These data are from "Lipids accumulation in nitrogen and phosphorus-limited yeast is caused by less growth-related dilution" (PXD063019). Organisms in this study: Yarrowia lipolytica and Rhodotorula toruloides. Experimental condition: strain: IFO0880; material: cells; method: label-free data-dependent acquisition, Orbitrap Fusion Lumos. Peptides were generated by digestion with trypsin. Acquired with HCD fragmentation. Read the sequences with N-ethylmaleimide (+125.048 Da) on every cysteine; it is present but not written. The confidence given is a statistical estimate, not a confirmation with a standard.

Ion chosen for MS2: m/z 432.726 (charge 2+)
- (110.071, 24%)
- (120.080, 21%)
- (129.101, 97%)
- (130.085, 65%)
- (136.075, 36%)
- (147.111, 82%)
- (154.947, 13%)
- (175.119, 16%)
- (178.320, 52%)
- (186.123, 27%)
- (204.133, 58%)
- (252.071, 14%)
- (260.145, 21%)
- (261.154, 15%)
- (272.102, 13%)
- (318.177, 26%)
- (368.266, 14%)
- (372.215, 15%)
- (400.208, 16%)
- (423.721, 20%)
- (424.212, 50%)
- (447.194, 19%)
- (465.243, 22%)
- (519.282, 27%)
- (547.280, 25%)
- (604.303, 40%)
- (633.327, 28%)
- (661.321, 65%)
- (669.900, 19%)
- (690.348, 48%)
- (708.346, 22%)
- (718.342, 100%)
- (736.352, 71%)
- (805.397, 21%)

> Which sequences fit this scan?
RGWFGGGK [0.99]

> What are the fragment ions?
147.11 [y1], 204.13 [y2], 261.15 [y3], 318.18 [y4], 465.24 [y5], 708.35 [y7], 400.21 [b3], 547.28 [b4], 604.30 [b5], 661.32 [b6], 718.34 [b7], 129.10 [y1-H2O], 130.09 [y1-NH3], 186.12 [y2-H2O], 372.22 [a3], 519.28 [a4], 633.33 [a6], 690.35 [a7], 423.72 [p-H2O²⁺], 424.21 [p-NH3²⁺], 120.08 [imm F]

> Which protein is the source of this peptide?
DUF7729 domain-containing protein (FGENESH: predicted gene_12.157, A0A0K3CSH2, Rhodotorula toruloides), residues 439 to 446; the same sequence is also encoded elsewhere (other genes: 1).

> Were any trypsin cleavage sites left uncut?
1 missed, following R1.

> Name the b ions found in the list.
b3, b4, b5, b6 and b7.

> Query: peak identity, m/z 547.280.
m/z 547.280 is b4: the first 4 residues (RGWF), charge 1+.